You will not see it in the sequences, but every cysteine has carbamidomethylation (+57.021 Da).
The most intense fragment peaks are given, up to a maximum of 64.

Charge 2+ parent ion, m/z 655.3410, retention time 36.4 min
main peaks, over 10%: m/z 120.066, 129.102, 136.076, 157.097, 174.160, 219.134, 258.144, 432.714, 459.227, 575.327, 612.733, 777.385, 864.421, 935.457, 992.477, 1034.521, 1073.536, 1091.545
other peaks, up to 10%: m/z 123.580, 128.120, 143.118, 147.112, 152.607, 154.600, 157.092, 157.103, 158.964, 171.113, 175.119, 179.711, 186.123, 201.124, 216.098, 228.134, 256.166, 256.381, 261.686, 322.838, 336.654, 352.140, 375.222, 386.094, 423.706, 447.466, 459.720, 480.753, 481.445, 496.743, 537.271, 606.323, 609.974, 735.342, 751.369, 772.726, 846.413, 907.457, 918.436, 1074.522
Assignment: KYSQGNVSAVGVT (prob. 99%)
Modifications: none
Molecular formula: C56H92N16O20
Theoretical neutral mass: 1308.6674 Da
Precursor error: +0.1 ppm
Matched intensity: 73%
Bond coverage: 6 of 12
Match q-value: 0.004
Precursor neutral mass: 1308.667 Da
Peptide ends: one end was not made by the enzyme
Residues whose order the peaks leave open: K1-V7
Peak labels: 120.066 [y1] | 129.102 [int VG-CO] | 136.076 [imm(Y)] | 143.118 [int AV-CO] | 157.097 [int VG] | 171.113 [int AV] | 201.124 [y2-H2O] | 216.098 [int SQ] | 219.134 [y2] | 228.134 [int AVG] | 256.166 [int VGV] | 258.144 [y3-H2O] | 375.222 [y4] | 423.706 [b8-H2O++] | 432.714 [b8++] | 459.227 [b9-H2O++] | 459.720 [b9-NH3++] | 537.271 [b11-H2O++] | 777.385 [b7] | 846.413 [b8-H2O] | 864.421 [b8] | 907.457 [a9] | 918.436 [b9-NH3] | 935.457 [b9] | 1034.521 [b10] | 1073.536 [b11-H2O] | 1074.522 [b11-NH3] | 1091.545 [b11]

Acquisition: Proteolysis: trypsin. Measurements were performed with Q Exactive HF as the instrument.